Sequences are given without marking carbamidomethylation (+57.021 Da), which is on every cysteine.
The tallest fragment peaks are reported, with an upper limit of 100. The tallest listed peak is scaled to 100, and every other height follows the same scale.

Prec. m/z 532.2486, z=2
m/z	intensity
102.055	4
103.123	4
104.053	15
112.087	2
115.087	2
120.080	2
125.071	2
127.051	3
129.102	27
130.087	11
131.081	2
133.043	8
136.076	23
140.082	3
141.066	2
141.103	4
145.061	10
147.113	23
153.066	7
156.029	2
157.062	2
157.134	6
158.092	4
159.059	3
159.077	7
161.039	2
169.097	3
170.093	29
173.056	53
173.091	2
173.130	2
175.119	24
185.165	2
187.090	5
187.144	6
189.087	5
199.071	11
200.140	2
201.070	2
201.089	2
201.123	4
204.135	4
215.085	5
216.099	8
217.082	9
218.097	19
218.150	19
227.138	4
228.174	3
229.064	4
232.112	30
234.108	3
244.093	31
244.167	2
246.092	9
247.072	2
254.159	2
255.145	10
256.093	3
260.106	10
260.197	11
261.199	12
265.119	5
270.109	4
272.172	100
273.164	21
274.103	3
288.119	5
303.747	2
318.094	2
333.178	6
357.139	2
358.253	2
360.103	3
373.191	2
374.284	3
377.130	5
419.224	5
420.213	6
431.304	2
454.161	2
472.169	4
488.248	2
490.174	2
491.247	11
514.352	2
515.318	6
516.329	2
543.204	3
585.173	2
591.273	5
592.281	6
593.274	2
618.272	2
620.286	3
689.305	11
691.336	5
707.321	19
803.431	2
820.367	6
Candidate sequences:
1. DGAISEASDAK, 0.99
Mods: none; Elemental formula: C42H70N12O20; Mass error: -0.3 ppm; Bonds covered: 9 of 10; Source protein: ATP synthase subunit alpha, mitochondrial (blw, P35381); Species: Drosophila melanogaster; Order not shown by the fragments: D1-G2
Assignments:
147.113  y1
218.150  y2
333.178  y3
420.213  y4
491.247  y5
620.286  y6
707.321  y7
173.056  b2
244.093  b3
129.102  y1-H2O
130.087  y1-NH3
200.140  y2-H2O
201.123  y2-NH3
689.305  y7-H2O
145.061  a2
216.099  a3
256.093  ASD-H2O internal
270.109  SEA-H2O internal
274.103  ASD internal
288.119  SEA internal
102.055  Imm-E
Likely co-fragmented peptide: CVLVGDGGTGK [z=2] - y2 204.135, b2 260.106, b3 373.191, y5 419.224, y7 591.273, y9 803.431

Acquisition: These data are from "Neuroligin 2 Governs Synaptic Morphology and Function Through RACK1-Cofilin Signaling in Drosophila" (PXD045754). The sample derives from Drosophila melanogaster. Proteolysis was carried out with trypsin. How were the spectra acquired? On Q Exactive, using HCD.